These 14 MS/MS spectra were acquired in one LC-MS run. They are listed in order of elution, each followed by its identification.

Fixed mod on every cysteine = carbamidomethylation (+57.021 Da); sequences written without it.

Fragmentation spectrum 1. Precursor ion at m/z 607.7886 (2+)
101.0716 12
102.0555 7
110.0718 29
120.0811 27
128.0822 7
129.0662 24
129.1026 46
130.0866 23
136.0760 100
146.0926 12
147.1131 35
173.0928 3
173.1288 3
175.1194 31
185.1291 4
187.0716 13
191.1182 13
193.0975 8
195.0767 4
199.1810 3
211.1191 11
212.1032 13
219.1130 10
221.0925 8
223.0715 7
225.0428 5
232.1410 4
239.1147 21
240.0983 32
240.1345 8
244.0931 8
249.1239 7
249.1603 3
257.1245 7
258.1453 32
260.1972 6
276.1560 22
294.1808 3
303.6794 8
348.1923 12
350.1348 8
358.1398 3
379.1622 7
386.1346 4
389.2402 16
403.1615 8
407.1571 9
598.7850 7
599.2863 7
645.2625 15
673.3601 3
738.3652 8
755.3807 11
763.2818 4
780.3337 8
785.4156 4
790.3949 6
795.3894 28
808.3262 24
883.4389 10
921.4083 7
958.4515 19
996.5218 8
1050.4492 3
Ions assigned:
a1 101.0716
E immonium 102.0555
y1-H2O 129.1026
y1-NH3 130.0866
Y immonium 136.0760
y1 147.1131
GE internal 187.0716
YG-CO internal 193.0975
YG internal 221.0925
b2-H2O 239.1147
b2-NH3 240.0983
GEG internal 244.0931
b2 257.1245
y2-H2O 258.1453
y2 276.1560
YGE internal 350.1348
y3 389.2402
b3-NH3 403.1615
YGEG internal 407.1571
prec-H2O^2 598.7850
prec-H2O^2+i 599.2863
b6-H2O 645.2625
y6 738.3652
y7 795.3894
b7-H2O 808.3262
b8-H2O 921.4083
y8 958.4515
b9-H2O 1050.4492
Proposed sequence: QQYGEGYIEK
Conf.: 99%
Backbone bonds with an ion: 6 of 9
Residues whose order the peaks leave open: E5-Y7

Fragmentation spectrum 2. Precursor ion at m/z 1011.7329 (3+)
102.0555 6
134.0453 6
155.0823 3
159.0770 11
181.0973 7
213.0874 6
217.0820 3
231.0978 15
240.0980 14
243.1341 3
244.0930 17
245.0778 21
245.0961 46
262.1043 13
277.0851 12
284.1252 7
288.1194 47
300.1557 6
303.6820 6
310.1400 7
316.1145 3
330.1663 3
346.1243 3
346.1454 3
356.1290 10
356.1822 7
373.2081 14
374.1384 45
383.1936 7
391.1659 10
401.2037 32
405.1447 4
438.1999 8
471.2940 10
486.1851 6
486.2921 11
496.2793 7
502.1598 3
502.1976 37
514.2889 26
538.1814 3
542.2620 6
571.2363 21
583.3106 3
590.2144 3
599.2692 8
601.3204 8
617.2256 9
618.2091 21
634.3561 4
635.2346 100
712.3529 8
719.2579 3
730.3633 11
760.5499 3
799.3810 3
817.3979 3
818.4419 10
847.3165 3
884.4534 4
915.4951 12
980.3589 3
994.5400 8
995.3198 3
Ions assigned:
E immonium 102.0555
y1 134.0453
b2 159.0770
TE-H2O internal 213.0874
SE internal 217.0820
TE internal 231.0978
EI internal 243.1341
y2-H2O 244.0930
y2-NH3 245.0778
PM[Oxidation] internal 245.0961
y2 262.1043
M[Oxidation]E internal 277.0851
b3 288.1194
GEI internal 300.1557
DEA internal 316.1145
LSE internal 330.1663
TDE internal 346.1243
EPM[Oxidation]-H2O internal 356.1290
a4 373.2081
EPM[Oxidation] internal 374.1384
b4-H2O 383.1936
b4 401.2037
M[Oxidation]EQ internal 405.1447
a5 486.2921
b5-H2O 496.2793
PM[Oxidation]EQ internal 502.1976
b5 514.2889
y4 538.1814
y5-CH4SO 571.2363
b6-H2O 583.3106
b6 601.3204
y5-H2O 617.2256
y5-NH3 618.2091
y5 635.2346
b7-H2O 712.3529
b7 730.3633
b8-H2O 799.3810
b8 817.3979
y8 980.3589
Proposed sequence: TGEILSESSM[Oxidation]ENDDEATEVTDEPM[Oxidation]EQD
Conf.: 90%
Backbone bonds with an ion: 12 of 26
Residues whose order the peaks leave open: T1-G2, S9-V19, T20-E22, M24-E25

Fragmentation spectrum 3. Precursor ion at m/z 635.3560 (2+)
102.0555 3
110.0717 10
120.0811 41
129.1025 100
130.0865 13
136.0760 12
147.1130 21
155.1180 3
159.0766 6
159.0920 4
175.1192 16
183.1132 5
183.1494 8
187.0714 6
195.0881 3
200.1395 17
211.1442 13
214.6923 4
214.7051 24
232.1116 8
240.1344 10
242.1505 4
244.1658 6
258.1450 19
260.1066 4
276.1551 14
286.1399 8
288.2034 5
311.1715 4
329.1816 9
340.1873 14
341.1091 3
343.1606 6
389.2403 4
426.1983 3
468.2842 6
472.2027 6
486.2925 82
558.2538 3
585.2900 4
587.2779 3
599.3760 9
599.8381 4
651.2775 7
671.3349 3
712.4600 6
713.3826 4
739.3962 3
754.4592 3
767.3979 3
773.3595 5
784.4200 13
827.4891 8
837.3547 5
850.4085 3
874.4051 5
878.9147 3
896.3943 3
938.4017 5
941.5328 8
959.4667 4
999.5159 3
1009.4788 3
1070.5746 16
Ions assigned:
E immonium 102.0555
y1-H2O 129.1025
y1-NH3 130.0865
y1 147.1130
b2-NH3 183.1132
LP-CO internal 183.1494
b2 200.1395
LP internal 211.1442
y2-H2O 258.1450
y2 276.1551
b3-H2O 311.1715
b3 329.1816
PLE internal 340.1873
NDL internal 343.1606
y3 389.2403
b4-NH3 426.1983
y4-H2O 468.2842
ENDL internal 472.2027
y4 486.2925
b5 558.2538
y5 599.3760
y10^2 599.8381
b6 671.3349
y6 712.4600
b7-NH3 767.3979
b7 784.4200
y7 827.4891
y8 941.5328
y9 1070.5746
Proposed sequence: AKENDLLPLEK
Conf.: 99%
Backbone bonds with an ion: 10 of 10
Residues whose order the peaks leave open: none

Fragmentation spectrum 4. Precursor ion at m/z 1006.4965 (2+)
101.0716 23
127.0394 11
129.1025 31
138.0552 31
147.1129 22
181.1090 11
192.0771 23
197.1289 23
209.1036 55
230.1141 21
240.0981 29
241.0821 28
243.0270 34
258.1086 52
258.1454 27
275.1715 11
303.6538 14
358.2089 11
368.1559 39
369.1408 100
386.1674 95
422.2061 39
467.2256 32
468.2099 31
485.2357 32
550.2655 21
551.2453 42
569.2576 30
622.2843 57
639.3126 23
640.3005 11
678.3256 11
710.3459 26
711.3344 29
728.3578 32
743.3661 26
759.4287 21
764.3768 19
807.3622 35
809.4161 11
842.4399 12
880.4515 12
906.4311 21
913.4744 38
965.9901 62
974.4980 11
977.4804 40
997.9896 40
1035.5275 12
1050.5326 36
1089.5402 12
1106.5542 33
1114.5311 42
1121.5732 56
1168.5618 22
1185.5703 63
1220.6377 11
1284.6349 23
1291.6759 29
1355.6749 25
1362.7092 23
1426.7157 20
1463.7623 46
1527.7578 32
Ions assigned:
a1 101.0716
y1-H2O 129.1025
y1 147.1129
AH-CO internal 181.1090
AH internal 209.1036
a2 230.1141
b2-H2O 240.0981
b2-NH3 241.0821
b2 258.1086
y2-NH3 258.1454
y2 275.1715
y3-CH4SO 358.2089
b3-H2O 368.1559
b3-NH3 369.1408
b3 386.1674
y3 422.2061
b4-H2O 467.2256
b4-NH3 468.2099
b4 485.2357
y4 550.2655
b5-NH3 569.2576
b6-H2O 639.3126
b6-NH3 640.3005
y5 678.3256
b7-H2O 710.3459
b7-NH3 711.3344
b7 728.3578
y6-CH4SO 743.3661
y14^2 764.3768
y6 807.3622
b8-H2O 809.4161
y7-CH4SO 842.4399
b9-H2O 880.4515
y7 906.4311
y8-CH4SO 913.4744
prec-CH4SO^2 974.4980
y8 977.4804
prec-NH3^2 997.9896
b10 1035.5275
y9-CH4SO 1050.5326
b11-NH3 1089.5402
b11 1106.5542
y9 1114.5311
y10-CH4SO 1121.5732
y10 1185.5703
y11-CH4SO 1220.6377
y11 1284.6349
y12-CH4SO 1291.6759
y12 1355.6749
y13-CH4SO 1362.7092
y13 1426.7157
y14-CH4SO 1463.7623
y14 1527.7578
Proposed sequence: QEQVTAAVAHAVEQQM[Oxidation]QK
Conf.: 99%
Backbone bonds with an ion: 16 of 17
Residues whose order the peaks leave open: Q1-E2

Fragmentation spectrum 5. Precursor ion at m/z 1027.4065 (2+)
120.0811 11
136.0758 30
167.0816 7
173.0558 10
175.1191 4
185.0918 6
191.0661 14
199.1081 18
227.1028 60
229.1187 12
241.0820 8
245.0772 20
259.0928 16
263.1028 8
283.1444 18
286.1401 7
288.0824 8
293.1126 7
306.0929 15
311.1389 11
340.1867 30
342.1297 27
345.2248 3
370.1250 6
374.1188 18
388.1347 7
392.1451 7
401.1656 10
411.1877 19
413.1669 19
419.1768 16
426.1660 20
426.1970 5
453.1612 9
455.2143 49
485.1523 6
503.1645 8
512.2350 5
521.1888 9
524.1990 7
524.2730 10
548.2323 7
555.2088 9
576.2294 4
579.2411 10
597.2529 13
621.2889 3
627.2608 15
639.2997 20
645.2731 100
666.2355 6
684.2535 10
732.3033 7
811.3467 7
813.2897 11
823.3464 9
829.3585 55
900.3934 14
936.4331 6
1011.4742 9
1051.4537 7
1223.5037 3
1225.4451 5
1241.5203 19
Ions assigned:
F immonium 120.0811
Y immonium 136.0758
PS-H2O internal 167.0816
y2-H2O 173.0558
PS internal 185.0918
y2 191.0661
EP-CO internal 199.1081
EP internal 227.1028
LD internal 229.1187
EE-H2O internal 241.0820
DE internal 245.0772
EE internal 259.0928
FD internal 263.1028
a2 283.1444
LDG internal 286.1401
y3-H2O 288.0824
y3 306.0929
b2 311.1389
PEL internal 340.1867
PED internal 342.1297
EEE-H2O internal 370.1250
DEE internal 374.1188
EEE internal 388.1347
FDE internal 392.1451
y4-H2O 401.1656
PSPE internal 411.1877
PEDA internal 413.1669
y4 419.1768
b3 426.1660
PELD internal 455.2143
DEEE internal 503.1645
PELDG internal 512.2350
FDEE internal 521.1888
PSPEL internal 524.2730
b4 555.2088
PEDAPS internal 597.2529
y6-H2O 627.2608
PSPELD internal 639.2997
y6 645.2731
b5-H2O 666.2355
b5 684.2535
y7 732.3033
y8-H2O 811.3467
b6 813.2897
y8 829.3585
y9 900.3934
y12-H2O 1223.5037
b10 1225.4451
y12 1241.5203
Proposed sequence: YFDEEEPEDAPSPELDGD
Conf.: 99%
Backbone bonds with an ion: 12 of 17
Residues whose order the peaks leave open: Y1-F2, P7-D9, P13-E14, G17-D18

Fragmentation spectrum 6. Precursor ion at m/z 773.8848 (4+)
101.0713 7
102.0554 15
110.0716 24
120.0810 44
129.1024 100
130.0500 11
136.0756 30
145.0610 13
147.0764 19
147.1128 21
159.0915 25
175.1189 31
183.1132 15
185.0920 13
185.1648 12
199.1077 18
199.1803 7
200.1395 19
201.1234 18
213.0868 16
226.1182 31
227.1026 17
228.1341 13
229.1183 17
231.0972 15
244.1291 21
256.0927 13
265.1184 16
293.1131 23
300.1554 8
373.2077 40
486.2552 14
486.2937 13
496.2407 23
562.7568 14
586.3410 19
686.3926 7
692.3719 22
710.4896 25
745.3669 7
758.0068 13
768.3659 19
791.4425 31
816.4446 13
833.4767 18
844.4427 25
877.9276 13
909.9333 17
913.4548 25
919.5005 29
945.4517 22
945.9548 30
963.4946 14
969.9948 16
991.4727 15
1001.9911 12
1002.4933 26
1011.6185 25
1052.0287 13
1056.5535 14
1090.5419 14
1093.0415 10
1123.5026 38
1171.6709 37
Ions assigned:
Q immonium 101.0713
E immonium 102.0554
H immonium 110.0716
F immonium 120.0810
W immonium 159.0915
y1 175.1189
a2 201.1234
b2 229.1183
b4 486.2552
b9^2 496.2407
y5 692.3719
b7 745.3669
y6 791.4425
a8 816.4446
b8 844.4427
y15-CH4SO^2 913.4548
y7 919.5005
y15^2 945.4517
y15^2+i 945.9548
y16-CH4SO^2 969.9948
b9 991.4727
y16^2 1001.9911
y16^2+i 1002.4933
y8 1056.5535
b10 1090.5419
Proposed sequence: LDKETTGVM[Oxidation]VLAWDKDM[Oxidation]AHQVQELFR
Conf.: 99%
Backbone bonds with an ion: 12 of 25
Residues whose order the peaks leave open: L1-D2, K3-E4, T5-G7, A12-A18, Q22-F25

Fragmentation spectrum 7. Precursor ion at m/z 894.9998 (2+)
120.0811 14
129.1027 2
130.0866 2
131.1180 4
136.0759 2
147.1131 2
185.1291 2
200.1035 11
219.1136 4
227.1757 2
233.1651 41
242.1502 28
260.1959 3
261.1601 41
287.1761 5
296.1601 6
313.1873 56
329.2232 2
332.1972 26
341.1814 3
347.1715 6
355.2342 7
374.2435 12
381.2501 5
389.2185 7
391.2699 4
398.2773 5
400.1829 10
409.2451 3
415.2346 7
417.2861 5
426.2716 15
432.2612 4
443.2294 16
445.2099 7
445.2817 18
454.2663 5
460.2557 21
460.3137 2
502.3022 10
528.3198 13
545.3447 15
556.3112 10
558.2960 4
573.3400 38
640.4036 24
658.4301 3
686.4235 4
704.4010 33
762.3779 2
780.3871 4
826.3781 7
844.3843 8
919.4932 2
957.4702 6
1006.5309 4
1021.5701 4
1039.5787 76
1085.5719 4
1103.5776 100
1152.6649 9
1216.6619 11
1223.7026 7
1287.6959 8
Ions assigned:
F immonium 120.0811
y1-H2O 129.1027
y1-NH3 130.0866
y1 147.1131
AI internal 185.1291
QA internal 200.1035
IL internal 227.1757
a2 233.1651
LQ internal 242.1502
y2 260.1959
b2 261.1601
LQA internal 313.1873
ILQ internal 355.2342
b3 374.2435
PSSQ internal 400.1829
ILQA internal 426.2716
PM[Oxidation]TV internal 445.2099
y4 460.3137
b4 502.3022
a5 545.3447
b5-NH3 556.3112
PM[Oxidation]TVL internal 558.2960
b5 573.3400
y6-CH4SO 640.4036
a6 658.4301
b6 686.4235
y6 704.4010
y8 919.4932
y9 1006.5309
y10-CH4SO 1039.5787
y10-H2O 1085.5719
y10 1103.5776
y11-CH4SO 1152.6649
y11 1216.6619
y12-CH4SO 1223.7026
y12 1287.6959
Proposed sequence: FILQAIPSSQPM[Oxidation]TVLK
Conf.: 99%
Backbone bonds with an ion: 11 of 15
Residues whose order the peaks leave open: F1-I2, S9-Q10, P11-M12, T13-V14

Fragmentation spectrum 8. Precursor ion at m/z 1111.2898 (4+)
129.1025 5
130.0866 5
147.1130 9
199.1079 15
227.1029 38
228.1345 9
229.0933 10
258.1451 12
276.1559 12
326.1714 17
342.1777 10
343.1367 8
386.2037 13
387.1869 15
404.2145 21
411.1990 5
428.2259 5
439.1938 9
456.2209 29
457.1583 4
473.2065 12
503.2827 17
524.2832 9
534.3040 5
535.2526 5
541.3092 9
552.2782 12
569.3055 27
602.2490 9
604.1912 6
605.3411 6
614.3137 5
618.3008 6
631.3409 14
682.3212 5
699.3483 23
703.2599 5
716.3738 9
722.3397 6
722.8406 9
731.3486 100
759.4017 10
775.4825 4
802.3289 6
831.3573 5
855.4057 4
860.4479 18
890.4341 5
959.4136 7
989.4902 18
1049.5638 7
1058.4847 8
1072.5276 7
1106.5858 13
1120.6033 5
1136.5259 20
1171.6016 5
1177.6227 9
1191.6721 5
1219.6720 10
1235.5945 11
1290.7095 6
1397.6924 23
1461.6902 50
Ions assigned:
y1-H2O 129.1025
y1-NH3 130.0866
y1 147.1130
PE-CO internal 199.1079
PE internal 227.1029
b2 228.1345
NN internal 229.0933
y2-H2O 258.1451
y2 276.1559
PEV internal 326.1714
b3 342.1777
NNN internal 343.1367
y3-H2O 386.2037
y3-NH3 387.1869
y3 404.2145
a4 428.2259
b4-NH3 439.1938
b4 456.2209
PEDD internal 457.1583
PEVM[Oxidation] internal 473.2065
y4 503.2827
PVTHV internal 534.3040
a5 541.3092
b5-NH3 552.2782
b5 569.3055
PEVM[Oxidation]E internal 602.2490
PEDDM[Oxidation] internal 604.1912
y5-NH3 614.3137
y10^2 618.3008
y5 631.3409
b6-NH3 699.3483
PEDDM[Oxidation]V internal 703.2599
b6 716.3738
y12-H2O^2 722.3397
y12-NH3^2 722.8406
y12^2 731.3486
y6 759.4017
y7 860.4479
b8 890.4341
y8 989.4902
y9-CH4SO 1072.5276
y9 1136.5259
y10-CH4SO 1171.6016
y10 1235.5945
y12-CH4SO 1397.6924
y12 1461.6902
Proposed sequence: INNNIFSSPEDDM[Oxidation]VVAPVTHVSVTLDGIPEVM[Oxidation]ETQQVQEK
Conf.: 90%
Backbone bonds with an ion: 17 of 39
Residues whose order the peaks leave open: I1-N2, P9-I28, P29-E30

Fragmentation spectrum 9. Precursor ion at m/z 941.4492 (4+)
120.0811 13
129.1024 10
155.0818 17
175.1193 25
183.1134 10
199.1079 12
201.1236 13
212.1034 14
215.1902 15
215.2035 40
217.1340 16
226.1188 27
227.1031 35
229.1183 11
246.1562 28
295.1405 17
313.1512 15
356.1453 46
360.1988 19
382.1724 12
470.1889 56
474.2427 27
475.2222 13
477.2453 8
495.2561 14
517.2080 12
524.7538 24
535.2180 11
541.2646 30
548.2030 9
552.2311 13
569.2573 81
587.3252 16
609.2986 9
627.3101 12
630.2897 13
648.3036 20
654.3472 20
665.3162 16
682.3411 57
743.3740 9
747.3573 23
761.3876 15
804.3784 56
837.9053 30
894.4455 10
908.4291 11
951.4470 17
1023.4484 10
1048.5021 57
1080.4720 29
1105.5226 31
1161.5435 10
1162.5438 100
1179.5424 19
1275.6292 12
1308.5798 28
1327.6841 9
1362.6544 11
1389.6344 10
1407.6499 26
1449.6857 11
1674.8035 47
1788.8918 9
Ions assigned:
F immonium 120.0811
PG internal 155.0818
y1 175.1193
SL-H2O internal 183.1134
PE-CO internal 199.1079
SL internal 201.1236
b3-H2O 212.1034
PGA internal 226.1188
PE internal 227.1031
VE internal 229.1183
y2 246.1562
b4-H2O 313.1512
PEE internal 356.1453
y3 360.1988
PEEN internal 470.1889
y4 474.2427
b6-H2O 517.2080
y9^2 524.7538
b6 535.2180
PEENV internal 569.2573
y5 587.3252
b7-H2O 630.2897
b7 648.3036
PEENVL internal 682.3411
b8-H2O 743.3740
y6 747.3573
b8 761.3876
y7 804.3784
y17^2 837.9053
y18^2 894.4455
b9 908.4291
y8 951.4470
b10 1023.4484
y9 1048.5021
b11 1080.4720
y10 1105.5226
y11 1162.5438
b12 1179.5424
y12 1275.6292
b13 1308.5798
y13 1362.6544
b14-H2O 1389.6344
b14 1407.6499
y14 1449.6857
y17 1674.8035
Proposed sequence: ASATGM[Oxidation]IIM[Oxidation]DGVEVPEENVLPGASSLGGPFGCLNNAR
Conf.: 99%
Backbone bonds with an ion: 25 of 36
Residues whose order the peaks leave open: A1-M6, P15-V19, P21-A23

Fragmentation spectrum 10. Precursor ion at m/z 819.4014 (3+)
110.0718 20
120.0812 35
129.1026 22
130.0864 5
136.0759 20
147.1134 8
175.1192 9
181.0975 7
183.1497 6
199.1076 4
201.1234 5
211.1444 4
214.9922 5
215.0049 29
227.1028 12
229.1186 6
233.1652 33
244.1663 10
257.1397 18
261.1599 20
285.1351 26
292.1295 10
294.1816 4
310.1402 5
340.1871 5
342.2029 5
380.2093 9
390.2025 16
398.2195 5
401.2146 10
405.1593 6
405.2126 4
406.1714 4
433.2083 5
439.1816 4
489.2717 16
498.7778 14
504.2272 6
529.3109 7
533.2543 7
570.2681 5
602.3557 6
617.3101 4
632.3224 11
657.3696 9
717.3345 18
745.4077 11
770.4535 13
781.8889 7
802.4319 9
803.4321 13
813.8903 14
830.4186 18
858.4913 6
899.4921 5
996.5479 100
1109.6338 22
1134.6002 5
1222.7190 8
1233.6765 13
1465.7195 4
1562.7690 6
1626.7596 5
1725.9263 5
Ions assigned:
H immonium 110.0718
F immonium 120.0812
y1-H2O 129.1026
y1-NH3 130.0864
y1 147.1134
a2 257.1397
b2 285.1351
y2 294.1816
PPD internal 310.1402
b3-H2O 380.2093
b3 398.2195
EKF internal 405.2126
FIGD internal 433.2083
PPDE internal 439.1816
b5 570.2681
b6 717.3345
y13-CH4SO^2 781.8889
y13^2 813.8903
b7 830.4186
y12-CH4SO 1465.7195
y13-CH4SO 1562.7690
Proposed sequence: HFIGDFLPPDELEKFM[Oxidation]ETFK
Conf.: 90%
Backbone bonds with an ion: 7 of 19
Residues whose order the peaks leave open: H1-F2, G4-D5, P8-T18
Apparently also in the isolation window: FLEVIKPFCVILPEIQKPER/3 at m/z 819.13, with y1 175.1192, b2 261.1599, b3 390.2025, y3 401.2146, b4 489.2717, y4 529.3109, b5 602.3557, y5 657.3696, y6 770.4535, y7 899.4921, y8 996.5479, y9 1109.6338, b9 1134.6002, y10 1222.7190, b10 1233.6765

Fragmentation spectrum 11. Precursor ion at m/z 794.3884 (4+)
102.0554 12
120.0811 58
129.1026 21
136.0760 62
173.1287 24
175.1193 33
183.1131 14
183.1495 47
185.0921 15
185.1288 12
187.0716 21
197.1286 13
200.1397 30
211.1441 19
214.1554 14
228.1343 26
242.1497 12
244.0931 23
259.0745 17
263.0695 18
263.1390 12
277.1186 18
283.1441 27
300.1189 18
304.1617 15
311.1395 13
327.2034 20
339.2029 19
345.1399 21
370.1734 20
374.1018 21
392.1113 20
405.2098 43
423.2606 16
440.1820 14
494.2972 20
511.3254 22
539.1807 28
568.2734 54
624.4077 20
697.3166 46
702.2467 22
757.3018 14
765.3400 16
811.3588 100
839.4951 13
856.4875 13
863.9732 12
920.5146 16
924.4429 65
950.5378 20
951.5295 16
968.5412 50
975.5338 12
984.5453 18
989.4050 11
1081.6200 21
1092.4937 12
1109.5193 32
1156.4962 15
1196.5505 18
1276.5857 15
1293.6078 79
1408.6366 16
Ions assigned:
E immonium 102.0554
F immonium 120.0811
Y immonium 136.0760
y1 175.1193
PS internal 185.0921
IA internal 185.1288
GE internal 187.0716
a2 200.1397
QL-CO internal 214.1554
b2 228.1343
QL internal 242.1497
NE internal 244.0931
M[Oxidation]D internal 263.0695
VY internal 263.1390
FE internal 277.1186
YF-CO internal 283.1441
DPS internal 300.1189
y2 304.1617
YF internal 311.1395
b3 327.2034
TGGE internal 345.1399
PSGQ internal 370.1734
EM[Oxidation]D-H2O internal 374.1018
EM[Oxidation]D internal 392.1113
y3 405.2098
b4-NH3 423.2606
YFE internal 440.1820
b5-NH3 494.2972
b5 511.3254
FEM[Oxidation]D internal 539.1807
y4 568.2734
b6 624.4077
y5 697.3166
y6 811.3588
b9 839.4951
y7 924.4429
b10-H2O 950.5378
b10 968.5412
y16-NH3^2 989.4050
b11 1081.6200
y9-NH3 1092.4937
y9 1109.5193
y10 1196.5505
y11-NH3 1276.5857
y11 1293.6078
y12 1408.6366
Proposed sequence: QVVIALTGGELVYFEM[Oxidation]DPSGQLNEYTER
Conf.: 99%
Backbone bonds with an ion: 18 of 27
Residues whose order the peaks leave open: Q1-V2, I4-A5, T7-G9, V12-M16, G20-Q21

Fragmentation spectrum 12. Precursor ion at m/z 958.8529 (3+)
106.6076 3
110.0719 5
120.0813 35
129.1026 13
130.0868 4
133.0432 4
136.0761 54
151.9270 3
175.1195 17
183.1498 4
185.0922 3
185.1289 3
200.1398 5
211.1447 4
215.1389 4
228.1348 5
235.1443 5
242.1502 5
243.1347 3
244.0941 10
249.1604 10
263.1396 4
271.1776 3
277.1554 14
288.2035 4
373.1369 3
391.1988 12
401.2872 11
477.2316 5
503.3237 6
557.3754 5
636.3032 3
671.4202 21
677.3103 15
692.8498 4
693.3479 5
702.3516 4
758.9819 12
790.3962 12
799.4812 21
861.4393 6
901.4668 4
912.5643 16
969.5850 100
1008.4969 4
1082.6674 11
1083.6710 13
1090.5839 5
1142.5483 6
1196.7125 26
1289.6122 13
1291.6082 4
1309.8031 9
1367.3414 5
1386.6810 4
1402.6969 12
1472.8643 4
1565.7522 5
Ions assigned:
F immonium 120.0813
Y immonium 136.0761
y1 175.1195
LN-CO internal 200.1398
EL-CO internal 215.1389
LN internal 228.1348
LQ internal 242.1502
EL internal 243.1347
b2 244.0941
LY-CO internal 249.1604
y2-NH3 271.1776
LY internal 277.1554
y2 288.2035
b3 373.1369
YLN internal 391.1988
y3 401.2872
y5 557.3754
b12-H2O^2 636.3032
y6 671.4202
b13-H2O^2 692.8498
b13-NH3^2 693.3479
y7 799.4812
y8 912.5643
y9 969.5850
y10 1082.6674
y10+i 1083.6710
b11 1142.5483
y11 1196.7125
b12 1289.6122
y12 1309.8031
b13 1402.6969
y13 1472.8643
b14 1565.7522
Proposed sequence: QDELGERGSIGFLYLNIGLQNGVLLR
Conf.: 99%
Backbone bonds with an ion: 16 of 25
Residues whose order the peaks leave open: Q1-D2, L4-G11, G22-V23

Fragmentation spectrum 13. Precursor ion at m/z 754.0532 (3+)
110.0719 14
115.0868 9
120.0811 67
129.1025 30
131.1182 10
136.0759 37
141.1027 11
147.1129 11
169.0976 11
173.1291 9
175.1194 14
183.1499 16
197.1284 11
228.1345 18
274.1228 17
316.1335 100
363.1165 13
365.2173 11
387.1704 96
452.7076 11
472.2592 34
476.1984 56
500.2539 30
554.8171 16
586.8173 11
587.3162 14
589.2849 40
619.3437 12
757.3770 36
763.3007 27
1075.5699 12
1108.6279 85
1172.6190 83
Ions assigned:
y1-H2O 129.1025
y1 147.1129
b2 274.1228
PAM[Oxidation] internal 316.1335
CMA internal 363.1165
PAM[Oxidation]A internal 387.1704
b4 476.1984
PAM[Oxidation]AI internal 500.2539
y10-CH4SO^2 554.8171
y10^2 586.8173
y10^2+i 587.3162
b5 589.2849
b7 757.3770
y9 1075.5699
y10-CH4SO 1108.6279
y10 1172.6190
Proposed sequence: ICMAIPAM[Oxidation]AIPPLIM[Oxidation]DTLEK
Conf.: 90%
Backbone bonds with an ion: 7 of 19
Residues whose order the peaks leave open: I1-C2, M3-A4, P6-A7, M8-I10, P12-E19

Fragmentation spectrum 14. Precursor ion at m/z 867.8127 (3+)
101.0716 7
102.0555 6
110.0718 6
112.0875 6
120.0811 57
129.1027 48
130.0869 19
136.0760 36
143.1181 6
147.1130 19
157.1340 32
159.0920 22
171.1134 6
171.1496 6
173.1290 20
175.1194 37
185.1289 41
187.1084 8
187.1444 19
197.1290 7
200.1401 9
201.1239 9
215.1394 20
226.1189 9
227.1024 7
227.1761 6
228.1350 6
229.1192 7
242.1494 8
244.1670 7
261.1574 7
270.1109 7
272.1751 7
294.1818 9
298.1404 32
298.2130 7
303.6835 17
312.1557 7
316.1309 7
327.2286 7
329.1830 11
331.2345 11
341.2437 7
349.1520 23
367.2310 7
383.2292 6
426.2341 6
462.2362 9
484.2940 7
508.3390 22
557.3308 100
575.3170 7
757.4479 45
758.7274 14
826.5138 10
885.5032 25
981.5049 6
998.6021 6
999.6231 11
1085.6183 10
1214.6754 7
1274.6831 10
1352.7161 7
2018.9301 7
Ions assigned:
Q immonium 101.0716
E immonium 102.0555
F immonium 120.0811
y1-H2O 129.1027
y1-NH3 130.0869
y1 147.1130
a2 157.1340
W immonium 159.0920
SL-CO internal 173.1290
b2 185.1289
SL internal 201.1239
PE internal 227.1024
LD internal 229.1192
IQ internal 242.1494
PEA internal 298.1404
b3 298.2130
WE internal 316.1309
SIQ internal 329.1830
y3 331.2345
QSIP internal 426.2341
b4 484.2940
y5 557.3308
y7 757.4479
y8 885.5032
b9-H2O 981.5049
y10 1085.6183
y11 1214.6754
b11 1274.6831
Proposed sequence: LAIWEASLDKFIESIQSIPEALK
Conf.: 99%
Backbone bonds with an ion: 11 of 22
Residues whose order the peaks leave open: L1-A2, E5-F11, S14-I15, S17-I18, P19-E20, A21-L22

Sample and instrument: Experimental condition: material: SDS-PAGE gel band of immunoprecipitate; treatment: immunoprecipitation with monoclonal antibody; extract: antibody pull-down, in-gel digest. Cleaved with trypsin. The method of fragmentation was HCD.